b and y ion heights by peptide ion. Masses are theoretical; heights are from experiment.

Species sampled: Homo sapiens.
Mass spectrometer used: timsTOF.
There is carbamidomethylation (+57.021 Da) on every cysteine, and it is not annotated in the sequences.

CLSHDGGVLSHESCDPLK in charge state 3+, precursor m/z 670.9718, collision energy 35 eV
357.250	64 y3
361.154	47 b3
493.224	80 y8²⁺
582.267	63 b11²⁺
613.240	26 b5
632.307	35 y5
646.788	51 b12²⁺
671.327	75 y12²⁺
690.304	59 b13²⁺
719.339	76 y6
727.283	46 b7
757.351	35 y14²⁺
825.881	91 y15²⁺
826.351	69 b8
827.833	56 b15²⁺
848.382	32 y7
869.397	100 y16²⁺
939.435	65 b9
985.441	39 y8
1026.467	46 b10
1072.473	51 y9

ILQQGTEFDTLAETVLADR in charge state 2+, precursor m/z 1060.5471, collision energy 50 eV
355.234	34 b3
361.183	35 y3
474.267	64 y4
483.293	100 b4
573.336	44 y5
641.362	25 b6
674.383	31 y6
770.404	52 b7
803.426	25 y7
874.463	49 y8
917.473	35 b8
987.547	35 y9
1032.500	42 b9
1088.595	35 y10
1203.622	19 y11
1350.690	30 y12

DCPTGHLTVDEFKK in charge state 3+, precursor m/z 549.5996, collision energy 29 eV
422.276	28 y3
551.319	52 y4
558.806	39 y9²⁺
587.317	57 y10²⁺
637.841	100 y11²⁺
666.346	36 y5
686.367	99 y12²⁺
765.414	39 y6
866.462	20 y7
979.546	55 y8